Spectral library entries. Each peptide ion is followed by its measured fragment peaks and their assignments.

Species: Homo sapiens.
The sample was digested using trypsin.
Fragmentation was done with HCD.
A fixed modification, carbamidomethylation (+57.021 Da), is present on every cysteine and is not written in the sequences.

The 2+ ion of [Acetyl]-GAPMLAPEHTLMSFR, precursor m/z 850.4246
120.081:62 (immonium F);
159.093:106;
202.083:67;
229.102:101 (PM internal);
268.131:349 (b3);
271.104:78;
278.153:71;
318.182:58;
323.171:109;
342.186:203 (PML internal);
371.176:68 (a4);
377.221:67;
399.172:545 (b4);
413.224:136 (APML internal);
447.173:91;
475.166:216;
512.257:244 (b5);
559.278:182 (y9 2+);
563.298:54;
571.324:268;
574.236:160;
594.799:94 (y10 2+);
668.303:76;
684.406:57;
685.405:68;
754.389:69 (y6);
765.387:266 (y13 2+);
841.915:55 (precursor-NH3 2+);
871.485:55;
891.452:116 (y7);
928.514:205;
1000.525:75;
1020.500:57 (y8);
1057.539:79;
1099.574:69;
1117.551:999 (y9);
1170.620:65;
1188.589:387 (y10);
1285.663:101;
1301.668:108 (y11)
Conf.: high